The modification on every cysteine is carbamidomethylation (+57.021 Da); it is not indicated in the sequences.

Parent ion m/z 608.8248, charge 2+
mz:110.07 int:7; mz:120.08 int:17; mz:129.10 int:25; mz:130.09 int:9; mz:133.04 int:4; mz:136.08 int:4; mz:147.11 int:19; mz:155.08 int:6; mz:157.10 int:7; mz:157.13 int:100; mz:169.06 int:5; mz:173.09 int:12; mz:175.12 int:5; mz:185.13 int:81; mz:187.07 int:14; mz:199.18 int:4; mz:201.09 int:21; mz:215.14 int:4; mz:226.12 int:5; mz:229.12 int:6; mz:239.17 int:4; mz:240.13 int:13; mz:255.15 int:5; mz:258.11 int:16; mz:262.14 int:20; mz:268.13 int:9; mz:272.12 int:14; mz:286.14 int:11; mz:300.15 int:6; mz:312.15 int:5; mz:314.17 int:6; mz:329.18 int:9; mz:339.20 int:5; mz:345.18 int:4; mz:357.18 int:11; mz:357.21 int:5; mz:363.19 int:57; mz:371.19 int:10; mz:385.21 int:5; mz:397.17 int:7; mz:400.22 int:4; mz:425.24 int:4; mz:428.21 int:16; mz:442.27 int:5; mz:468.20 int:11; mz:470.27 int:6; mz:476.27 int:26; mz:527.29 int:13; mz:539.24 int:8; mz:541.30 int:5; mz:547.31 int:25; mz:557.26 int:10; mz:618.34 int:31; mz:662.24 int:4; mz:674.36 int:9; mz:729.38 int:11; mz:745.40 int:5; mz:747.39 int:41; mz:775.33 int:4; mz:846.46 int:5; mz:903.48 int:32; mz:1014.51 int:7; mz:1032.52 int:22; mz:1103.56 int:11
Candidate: LAEGVEAAITDK
Conf.: firm, 99%
PTMs: none
Elemental formula: C52H89N13O20
Calculated mass: 1215.6347 Da
Error: +0.3 ppm
Cleavages seen: 11 of 11
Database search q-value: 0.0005
Neutral mass: 1215.635 Da
Order not shown by the fragments: none
Ions assigned:
ion	m/z
y1-H2O	129.10
y1-NH3	130.09
y1	147.11
int(GV)	157.10
a2	157.13
int(EG-H2O)	169.06
int(AE-CO)	173.09
b2	185.13
int(EG)	187.07
int(AE)	201.09
int(IT)	215.14
int(VE)	229.12
int(AEG)	258.11
y2	262.14
int(EGV-H2O)	268.13
int(EAA)	272.12
int(EGV)	286.14
int(VEA)	300.15
b3	314.17
y3-H2O	345.18
int(AEGV)	357.18
int(AAIT)	357.21
y3	363.19
b4	371.19
int(EAAI)	385.21
y4	476.27
y5	547.31
y6	618.34
y7-H2O	729.38
y7	747.39
y9	903.48
y10-H2O	1014.51
y10	1032.52
y11	1103.56

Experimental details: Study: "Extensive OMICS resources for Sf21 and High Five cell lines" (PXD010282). The study's record names Spodoptera frugiperda and Trichoplusia ni. Experimental condition: strain: Sf21; material: cells; extract: tryptic peptides, high pH reversed-phase prefractionated; method: MaxQuant Andromeda peak list, HCD FTMS. Peptides were generated by digestion with trypsin. Note that fragments of known charge are reported as if singly charged.